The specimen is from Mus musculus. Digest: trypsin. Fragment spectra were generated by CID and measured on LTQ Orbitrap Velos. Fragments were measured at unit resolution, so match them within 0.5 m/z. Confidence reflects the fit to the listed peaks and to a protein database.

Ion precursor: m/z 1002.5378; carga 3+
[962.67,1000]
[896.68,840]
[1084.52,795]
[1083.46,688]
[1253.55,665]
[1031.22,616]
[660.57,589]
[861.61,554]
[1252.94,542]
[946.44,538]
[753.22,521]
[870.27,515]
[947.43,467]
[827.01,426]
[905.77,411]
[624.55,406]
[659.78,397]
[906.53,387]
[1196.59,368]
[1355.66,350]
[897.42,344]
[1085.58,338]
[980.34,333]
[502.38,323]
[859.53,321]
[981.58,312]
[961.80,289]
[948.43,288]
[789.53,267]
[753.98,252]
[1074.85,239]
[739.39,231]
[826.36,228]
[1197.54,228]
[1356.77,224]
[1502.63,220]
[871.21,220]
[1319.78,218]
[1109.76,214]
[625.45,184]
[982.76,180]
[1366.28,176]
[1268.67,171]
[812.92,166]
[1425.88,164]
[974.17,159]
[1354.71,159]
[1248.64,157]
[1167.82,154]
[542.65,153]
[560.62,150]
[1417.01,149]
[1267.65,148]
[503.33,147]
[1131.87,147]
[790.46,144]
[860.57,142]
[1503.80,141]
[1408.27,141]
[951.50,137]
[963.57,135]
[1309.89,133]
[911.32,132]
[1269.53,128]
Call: [TMT6plex]-SK[TMT6plex]DSATAQAWFSAIHSNAGDLLTR
Assignment confidence: firm
Modifications: a TMT 6/10/11-plex tag on the N-terminus and a TMT 6/10/11-plex tag on K2
Molecular formula: C126[13C]8H211N35[15N]2O41
Error: +4.8 ppm
Bonds covered: 13 of 23
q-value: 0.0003
Measured neutral mass: 3004.592 Da
Residues the ladder does not order: K2-D3, S4-A7, N17-D20, L21-R24
Annotated peaks: 1083.46 y10 | 1252.94 b20^2+ | 946.44 y9 | 753.22 b10^2+ | 870.27 b12^2+ | 905.77 b13^2+ | 624.55 b8^2+ | 659.78 b9^2+ | 1196.59 y11 | 897.42 y23^3+ | 502.38 y4 | 859.53 y8 | 961.80 b14^2+ | 789.53 b3 | 826.36 b11^2+ | 1197.54 y11 isotope | 1354.71 y13 | 560.62 b7^2+ | 1267.65 y12 | 503.33 y4 isotope | 790.46 b3 isotope | 860.57 y8 isotope